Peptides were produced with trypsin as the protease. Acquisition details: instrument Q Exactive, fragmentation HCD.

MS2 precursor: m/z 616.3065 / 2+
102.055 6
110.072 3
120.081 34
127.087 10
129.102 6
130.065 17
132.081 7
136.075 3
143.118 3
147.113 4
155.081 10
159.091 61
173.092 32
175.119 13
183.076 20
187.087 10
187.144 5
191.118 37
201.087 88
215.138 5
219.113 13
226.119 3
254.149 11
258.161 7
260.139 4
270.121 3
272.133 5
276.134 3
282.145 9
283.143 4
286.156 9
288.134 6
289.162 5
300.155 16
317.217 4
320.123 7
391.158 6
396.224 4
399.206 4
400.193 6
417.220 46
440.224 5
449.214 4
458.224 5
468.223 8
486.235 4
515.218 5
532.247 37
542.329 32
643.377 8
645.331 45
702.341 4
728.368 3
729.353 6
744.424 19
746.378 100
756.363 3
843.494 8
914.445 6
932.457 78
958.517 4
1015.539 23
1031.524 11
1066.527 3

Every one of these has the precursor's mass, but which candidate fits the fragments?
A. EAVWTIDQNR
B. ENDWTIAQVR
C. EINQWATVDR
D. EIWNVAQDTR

A

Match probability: 99%
Fragment ions: y6 (746.378), b2 (201.087), y7 (932.457), W immonium (159.091), y3 (417.220), y5 (645.331), y4 (532.247), a2 (173.092), b2-H2O (183.076), b3 (300.155), y1 (175.119), y8 (1031.524), b3-H2O (282.145), internal VW (286.156), b4-H2O (468.223), internal VW-CO (258.161), y3-NH3 (400.193), y7-H2O (914.445), internal WT (288.134), a1 (102.055), y6-NH3 (729.353), y2-NH3 (272.133), internal TI (215.138), y7-NH3(2+) (458.224), y2 (289.162), internal TI-CO (187.144), y4-NH3 (515.218), b4 (486.235), y3-H2O (399.206), internal WT-CO (260.139), y6-H2O (728.368), internal WT-H2O (270.121)